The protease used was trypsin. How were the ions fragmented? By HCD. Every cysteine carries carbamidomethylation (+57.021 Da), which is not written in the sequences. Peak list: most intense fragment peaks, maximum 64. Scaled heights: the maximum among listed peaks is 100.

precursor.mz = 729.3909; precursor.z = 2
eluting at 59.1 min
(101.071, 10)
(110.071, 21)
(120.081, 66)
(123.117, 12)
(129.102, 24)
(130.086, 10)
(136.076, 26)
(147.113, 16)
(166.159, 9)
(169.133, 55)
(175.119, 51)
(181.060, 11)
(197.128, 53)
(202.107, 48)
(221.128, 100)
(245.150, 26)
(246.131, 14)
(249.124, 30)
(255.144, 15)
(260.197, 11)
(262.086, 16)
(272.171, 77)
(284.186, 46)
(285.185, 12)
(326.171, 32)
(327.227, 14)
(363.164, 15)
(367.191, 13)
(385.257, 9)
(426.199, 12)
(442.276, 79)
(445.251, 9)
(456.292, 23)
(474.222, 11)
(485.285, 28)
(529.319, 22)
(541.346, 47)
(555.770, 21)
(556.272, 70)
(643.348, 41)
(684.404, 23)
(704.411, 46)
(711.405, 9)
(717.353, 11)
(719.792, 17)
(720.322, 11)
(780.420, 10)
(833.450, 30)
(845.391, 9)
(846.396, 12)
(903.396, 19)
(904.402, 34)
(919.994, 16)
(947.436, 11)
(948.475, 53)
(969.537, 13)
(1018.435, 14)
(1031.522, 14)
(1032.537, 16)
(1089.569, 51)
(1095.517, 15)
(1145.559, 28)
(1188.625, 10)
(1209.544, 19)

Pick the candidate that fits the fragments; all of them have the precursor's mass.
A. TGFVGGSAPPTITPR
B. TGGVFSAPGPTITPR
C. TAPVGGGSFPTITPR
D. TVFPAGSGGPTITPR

Chosen: C (TAPVGGGSFPTITPR). Matched b and y ions by option: 3 for A, 4 for B, 7 for C and 5 for D.

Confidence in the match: almost certain
Labelled peaks:
175.12 y(1)
272.17 y(2)
684.40 y(6)
1032.54 y(10)
1089.57 y(11)
1188.63 y(12)
643.35 y(13)²⁺
255.14 y(2)-NH3
120.08 immonium F